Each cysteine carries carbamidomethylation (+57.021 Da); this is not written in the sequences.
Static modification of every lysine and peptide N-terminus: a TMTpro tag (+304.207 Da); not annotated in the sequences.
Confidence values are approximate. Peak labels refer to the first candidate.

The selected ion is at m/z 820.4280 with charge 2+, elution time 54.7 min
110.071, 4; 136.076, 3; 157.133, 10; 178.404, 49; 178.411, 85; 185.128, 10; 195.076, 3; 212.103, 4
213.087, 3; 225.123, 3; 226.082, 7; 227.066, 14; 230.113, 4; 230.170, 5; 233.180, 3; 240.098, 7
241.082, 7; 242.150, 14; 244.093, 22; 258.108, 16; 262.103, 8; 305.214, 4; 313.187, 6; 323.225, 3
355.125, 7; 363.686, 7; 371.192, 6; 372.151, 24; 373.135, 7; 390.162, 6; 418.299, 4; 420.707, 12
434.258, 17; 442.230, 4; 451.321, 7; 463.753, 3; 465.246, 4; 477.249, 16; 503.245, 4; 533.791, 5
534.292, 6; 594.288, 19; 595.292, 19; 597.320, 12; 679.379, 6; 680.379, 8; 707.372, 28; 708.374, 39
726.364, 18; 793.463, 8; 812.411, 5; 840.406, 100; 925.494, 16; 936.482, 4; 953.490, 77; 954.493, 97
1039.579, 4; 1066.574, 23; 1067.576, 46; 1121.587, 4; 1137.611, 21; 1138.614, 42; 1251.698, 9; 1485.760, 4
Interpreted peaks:
- y2+, 262.10
- y3+, 390.16
- y4+, 503.25
- b1+, 434.26
- b2+, 597.32
- b3+, 726.36
- b4+, 840.41
- b5+, 953.49
- b6+, 1066.57
- b7+, 1137.61
- y2-H2O+, 244.09
- y3-H2O+, 372.15
- y3-NH3+, 373.14
- a4+, 812.41
- a5+, 925.49
- int ALQ, 313.19
- int LQE, 371.19
- int ALQE, 442.23
- Y immonium, 136.08
- tag ion, 305.21
Best match: EYENIIALQEN, very strong
Modified residues: only the fixed ones
Molecular formula: C66[13C]7H115N15[15N]2O25
Calculated mass: 1638.8426 Da
Precursor error: -0.7 ppm
Organism: Homo sapiens

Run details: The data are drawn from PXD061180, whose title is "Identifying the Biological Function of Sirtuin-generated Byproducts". The sample originates from Homo sapiens. Experimental condition: strain: HCT116; material: cell lysate; extract: soluble fraction after 48-58 °C heat gradient; multiplexed treatments: water control, O-acetyl-ADP-ribose, ADP-ribose, nicotinamide, NAD, AMP (1 mM each). Digestion protease: trypsin. For these measurements the instrument was Orbitrap Fusion Lumos and fragmentation was done by HCD.